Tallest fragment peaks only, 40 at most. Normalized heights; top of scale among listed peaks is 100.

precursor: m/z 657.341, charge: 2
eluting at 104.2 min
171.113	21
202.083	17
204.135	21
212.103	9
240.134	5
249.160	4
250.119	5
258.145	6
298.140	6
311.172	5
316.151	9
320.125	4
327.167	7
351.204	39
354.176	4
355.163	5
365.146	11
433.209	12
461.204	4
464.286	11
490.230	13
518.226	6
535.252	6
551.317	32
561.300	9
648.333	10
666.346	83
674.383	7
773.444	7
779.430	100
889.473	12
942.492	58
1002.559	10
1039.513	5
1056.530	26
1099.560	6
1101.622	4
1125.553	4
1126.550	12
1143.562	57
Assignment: GLSNYIDSLFGK, probability 99%
Formula: C60H92N14O19
Monoisotopic mass: 1312.6663 Da
Observed mass: 1312.667 Da
Fragment annotation:
- 171.11: b2
- 202.08: int. SN
- 204.14: y2
- 240.13: b3-18
- 258.15: b3
- 298.14: int. IDS-18
- 316.15: int. IDS
- 351.20: y3
- 354.18: b4-18
- 355.16: b4-17
- 365.15: int. SNY
- 464.29: y4
- 518.23: b5-17
- 535.25: b5
- 551.32: y5
- 648.33: b6
- 666.35: y6
- 779.43: y7
- 942.49: y8
- 1039.51: y9-17
- 1056.53: y9
- 1125.55: y10-18
- 1126.55: y10-17
- 1143.56: y10

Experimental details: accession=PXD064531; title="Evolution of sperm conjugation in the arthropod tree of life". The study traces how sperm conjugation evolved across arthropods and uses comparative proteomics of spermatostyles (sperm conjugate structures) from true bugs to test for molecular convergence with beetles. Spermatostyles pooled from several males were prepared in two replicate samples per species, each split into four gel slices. Experimental condition: organism: Cuerna striata; material: spermatostyles (pooled from several males); extract: SDS-PAGE gel slice, in-gel tryptic digest; fraction: gel slice 2. Peptides were generated by digestion with trypsin. The instrument used was Orbitrap Fusion Lumos.